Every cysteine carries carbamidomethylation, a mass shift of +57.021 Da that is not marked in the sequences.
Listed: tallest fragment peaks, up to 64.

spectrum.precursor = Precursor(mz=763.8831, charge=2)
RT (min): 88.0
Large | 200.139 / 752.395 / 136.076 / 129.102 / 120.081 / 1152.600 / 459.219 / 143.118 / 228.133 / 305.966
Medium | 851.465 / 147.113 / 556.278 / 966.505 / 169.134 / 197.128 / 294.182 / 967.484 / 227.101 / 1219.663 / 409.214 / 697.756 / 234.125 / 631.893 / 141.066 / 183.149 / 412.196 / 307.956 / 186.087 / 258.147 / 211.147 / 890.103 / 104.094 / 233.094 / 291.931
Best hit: NIM(+15.99)SVDVPVFDFK
Match probability: 0.99
Modifications: oxidation on M3
Elemental formula: C70H107N15O21S
Mass error: +2.0 ppm
Intensity explained: 58%
Cleavages seen: 9 of 12
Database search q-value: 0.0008
Residues whose order the peaks leave open: N1-I2, S4-V5, P8-V9
Peaks accounted for:
120.081 F immonium
129.102 y1-H2O
147.113 y1
169.134 int(VP-CO)
197.128 int(VP)
200.139 a2
228.133 b2
294.182 y2
409.214 y3
556.278 y4
752.395 y6
851.465 y7
966.505 y8
1152.600 y10

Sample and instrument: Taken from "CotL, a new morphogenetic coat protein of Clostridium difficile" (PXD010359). Sample origin: Clostridioides difficile 630. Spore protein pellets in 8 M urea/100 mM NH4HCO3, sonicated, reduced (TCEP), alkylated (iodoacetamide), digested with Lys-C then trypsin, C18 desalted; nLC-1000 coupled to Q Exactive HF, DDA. Experimental condition: strain: 630; material: spores; extract: total spore proteins, urea 8 M. Protein cleavage by trypsin. MS instrument: Q Exactive HF | fragmentation: HCD.